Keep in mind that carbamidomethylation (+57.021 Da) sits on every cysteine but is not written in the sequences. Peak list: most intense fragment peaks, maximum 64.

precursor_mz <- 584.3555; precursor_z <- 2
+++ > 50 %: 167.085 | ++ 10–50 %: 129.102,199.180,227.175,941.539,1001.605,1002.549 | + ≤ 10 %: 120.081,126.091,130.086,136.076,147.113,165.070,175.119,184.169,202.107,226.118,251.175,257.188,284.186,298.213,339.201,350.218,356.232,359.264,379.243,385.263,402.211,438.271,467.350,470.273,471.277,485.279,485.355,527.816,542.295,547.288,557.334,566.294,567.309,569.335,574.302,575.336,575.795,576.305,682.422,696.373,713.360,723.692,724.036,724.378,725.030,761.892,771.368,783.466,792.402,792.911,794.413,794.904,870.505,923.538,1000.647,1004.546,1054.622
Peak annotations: [(147.113, "y(1)"), (470.273, "y(4)"), (569.335, "y(5)"), (682.422, "y(6)"), (783.466, "y(7)"), (870.505, "y(8)"), (941.539, "y(9)"), (471.277, "y(9)^2"), (1054.622, "y(10)"), (527.816, "y(10)^2"), (227.175, "b(2)"), (298.213, "b(3)"), (129.102, "y(1)-H2O"), (130.086, "y(1)-NH3"), (923.538, "y(9)-H2O"), (199.180, "a(2)"), (350.218, "int LVH")]
Best hit: LLASTLVHSVK
Posterior probability: 99%
Modifications: none
Formula: C53H94N14O15
Intensity explained: 32%
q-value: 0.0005
Protein match: Bcl-2-associated transcription factor 1 (BCLAF1, Q9NYF8)
Stretches of unproven order: H8-V10

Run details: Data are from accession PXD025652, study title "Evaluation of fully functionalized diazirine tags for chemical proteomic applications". Origin (species): Homo sapiens. Peptides were generated by digestion with trypsin. Precursors were fragmented using HCD; instrument: Orbitrap Fusion Lumos.